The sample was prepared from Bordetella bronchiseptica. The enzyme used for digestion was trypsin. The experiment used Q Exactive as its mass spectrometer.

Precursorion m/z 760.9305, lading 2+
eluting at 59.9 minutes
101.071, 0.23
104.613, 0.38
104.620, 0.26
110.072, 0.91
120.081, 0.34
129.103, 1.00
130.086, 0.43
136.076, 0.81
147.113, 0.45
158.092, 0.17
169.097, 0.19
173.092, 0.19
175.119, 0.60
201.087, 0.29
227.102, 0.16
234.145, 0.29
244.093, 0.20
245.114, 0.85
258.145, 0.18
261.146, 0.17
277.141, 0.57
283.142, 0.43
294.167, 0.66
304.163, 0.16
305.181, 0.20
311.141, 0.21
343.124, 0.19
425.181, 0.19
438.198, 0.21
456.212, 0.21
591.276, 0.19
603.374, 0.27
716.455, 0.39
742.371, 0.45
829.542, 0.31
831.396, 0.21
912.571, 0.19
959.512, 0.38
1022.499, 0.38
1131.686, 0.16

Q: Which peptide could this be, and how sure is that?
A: HRPLVIITSNNEK
Posterior probability: 0.99

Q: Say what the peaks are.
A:
129.10,y1-H2O
110.07,imm. H
294.17,b2
277.14,b2-NH3
147.11,y1
130.09,y1-NH3
716.46,b6
829.54,b7
603.37,b5
591.28,y5
912.57,b8-H2O
258.15,y2-H2O

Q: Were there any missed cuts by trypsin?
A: It has none.

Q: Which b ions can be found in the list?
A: b2, b5, b6 and b7.